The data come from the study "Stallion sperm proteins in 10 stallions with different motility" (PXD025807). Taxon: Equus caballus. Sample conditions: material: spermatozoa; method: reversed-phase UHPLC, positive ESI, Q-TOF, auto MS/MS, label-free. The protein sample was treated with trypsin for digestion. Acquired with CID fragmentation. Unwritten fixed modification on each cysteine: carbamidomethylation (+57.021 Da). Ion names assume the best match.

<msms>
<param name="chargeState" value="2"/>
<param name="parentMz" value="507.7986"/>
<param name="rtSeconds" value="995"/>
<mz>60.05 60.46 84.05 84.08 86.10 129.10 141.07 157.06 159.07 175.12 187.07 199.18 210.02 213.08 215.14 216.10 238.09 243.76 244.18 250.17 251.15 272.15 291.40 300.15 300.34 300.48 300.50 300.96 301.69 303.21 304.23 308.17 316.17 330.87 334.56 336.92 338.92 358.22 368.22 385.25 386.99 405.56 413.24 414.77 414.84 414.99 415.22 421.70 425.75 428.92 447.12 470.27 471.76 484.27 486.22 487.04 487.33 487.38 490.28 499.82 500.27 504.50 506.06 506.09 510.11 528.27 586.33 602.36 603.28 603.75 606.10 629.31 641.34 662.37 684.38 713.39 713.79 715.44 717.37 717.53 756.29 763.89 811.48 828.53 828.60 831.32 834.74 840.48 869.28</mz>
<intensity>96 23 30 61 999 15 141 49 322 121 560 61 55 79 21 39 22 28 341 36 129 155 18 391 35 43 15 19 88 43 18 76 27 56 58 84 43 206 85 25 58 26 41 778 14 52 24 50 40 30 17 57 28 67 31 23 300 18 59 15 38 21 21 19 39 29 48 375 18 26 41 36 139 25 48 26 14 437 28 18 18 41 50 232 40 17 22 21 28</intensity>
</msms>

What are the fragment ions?
175.12 [y1], 303.21 [y2], 487.33 [y4], 602.36 [y5], 301.69 [y5++], 715.44 [y6], 358.22 [y6++], 828.53 [y7], 414.77 [y7++], 187.07 [b2], 300.15 [b3], 413.24 [b4], 528.27 [b5], 840.48 [b8], 159.07 [a2], 500.27 [a5], 84.05 [immonium E-H2O], 84.08 [immonium K-NH3], 86.10 [immonium L/I]

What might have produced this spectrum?
GELLDAIKR (98%)

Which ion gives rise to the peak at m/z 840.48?
Ion b8 is the peak at m/z 840.48: the first 8 residues (GELLDAIK), charge 1+.

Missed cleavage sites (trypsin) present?
Yes, 1: after K8.

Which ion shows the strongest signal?
The ion at m/z 86.10 is immonium L/I, corresponding to the immonium ion of leucine or isoleucine.

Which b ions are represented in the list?
b2, b3, b4, b5 and b8.